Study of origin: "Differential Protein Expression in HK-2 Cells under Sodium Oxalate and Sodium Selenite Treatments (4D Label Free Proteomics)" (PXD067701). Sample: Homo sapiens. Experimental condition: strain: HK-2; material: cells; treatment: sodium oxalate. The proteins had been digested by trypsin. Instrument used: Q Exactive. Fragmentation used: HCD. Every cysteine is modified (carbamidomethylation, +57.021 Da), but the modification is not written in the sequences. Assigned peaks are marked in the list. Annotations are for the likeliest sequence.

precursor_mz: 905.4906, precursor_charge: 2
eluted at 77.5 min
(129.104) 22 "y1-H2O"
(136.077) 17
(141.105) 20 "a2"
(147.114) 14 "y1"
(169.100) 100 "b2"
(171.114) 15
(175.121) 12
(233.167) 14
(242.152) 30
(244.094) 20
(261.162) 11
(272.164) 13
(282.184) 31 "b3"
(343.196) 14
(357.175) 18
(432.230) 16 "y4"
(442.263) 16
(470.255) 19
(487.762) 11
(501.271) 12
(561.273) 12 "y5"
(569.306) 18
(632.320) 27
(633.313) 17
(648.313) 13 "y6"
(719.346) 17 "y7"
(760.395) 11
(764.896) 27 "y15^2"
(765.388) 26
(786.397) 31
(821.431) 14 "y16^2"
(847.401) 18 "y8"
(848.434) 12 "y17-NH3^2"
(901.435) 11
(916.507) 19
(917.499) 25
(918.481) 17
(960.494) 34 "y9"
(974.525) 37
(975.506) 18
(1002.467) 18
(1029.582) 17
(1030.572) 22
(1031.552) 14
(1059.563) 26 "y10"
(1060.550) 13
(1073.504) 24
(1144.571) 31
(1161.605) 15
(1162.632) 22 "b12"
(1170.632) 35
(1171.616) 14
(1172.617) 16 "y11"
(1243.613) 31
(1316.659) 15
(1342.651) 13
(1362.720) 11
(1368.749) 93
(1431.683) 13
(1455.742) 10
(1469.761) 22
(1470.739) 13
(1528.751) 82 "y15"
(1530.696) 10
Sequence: PALPDGSLVIQASEGPMK, near certain
Theoretical neutral mass: 1808.9342 Da | Precursor mass error: +17.9 ppm | Explained intensity: 35% | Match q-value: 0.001 | Source protein: Apoptosis-stimulating of p53 protein 2 (TP53BP2, Q13625) | Position in protein: 369-386 | Organism: Homo sapiens | Measured neutral mass: 1808.967 Da